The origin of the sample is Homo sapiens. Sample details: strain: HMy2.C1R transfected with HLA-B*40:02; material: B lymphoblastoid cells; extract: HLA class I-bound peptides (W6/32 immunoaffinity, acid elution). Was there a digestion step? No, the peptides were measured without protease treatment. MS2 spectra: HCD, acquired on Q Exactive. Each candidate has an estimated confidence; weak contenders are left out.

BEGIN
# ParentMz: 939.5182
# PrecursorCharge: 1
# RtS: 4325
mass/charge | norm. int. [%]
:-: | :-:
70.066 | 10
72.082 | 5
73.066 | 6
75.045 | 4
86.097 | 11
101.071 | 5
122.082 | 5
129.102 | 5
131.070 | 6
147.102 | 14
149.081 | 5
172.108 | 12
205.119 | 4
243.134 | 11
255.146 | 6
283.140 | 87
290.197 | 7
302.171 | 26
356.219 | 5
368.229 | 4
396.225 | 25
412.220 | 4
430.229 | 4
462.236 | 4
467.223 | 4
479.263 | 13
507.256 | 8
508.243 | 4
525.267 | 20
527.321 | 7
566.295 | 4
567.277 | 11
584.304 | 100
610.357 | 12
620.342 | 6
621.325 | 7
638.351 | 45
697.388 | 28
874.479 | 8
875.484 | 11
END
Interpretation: LELPGQPSV
P(correct): 99%
Next best: none in contention
Modified residues: none
Molecular formula: C42H70N10O14
Intensity explained: 73%
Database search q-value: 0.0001
Protein: Protein SON (SON, P18583)
Location: 558-566
Order not shown by the fragments: L1-E2, P4-G5, S8-V9
Assignments:
70.066 → P immonium
72.082 → V immonium
86.097 → L/I immonium
101.071 → Q immonium
205.119 → y(2)
243.134 → b(2)
283.140 → internal PGQ
302.171 → y(3)
356.219 → b(3)
396.225 → internal LPGQ
412.220 → y(4)-H2O
430.229 → y(4)
467.223 → internal PGQPS
566.295 → y(6)-H2O
567.277 → y(6)-NH3
584.304 → y(6)
610.357 → a(6)
620.342 → b(6)-H2O
621.325 → b(6)-NH3
638.351 → b(6)
697.388 → y(7)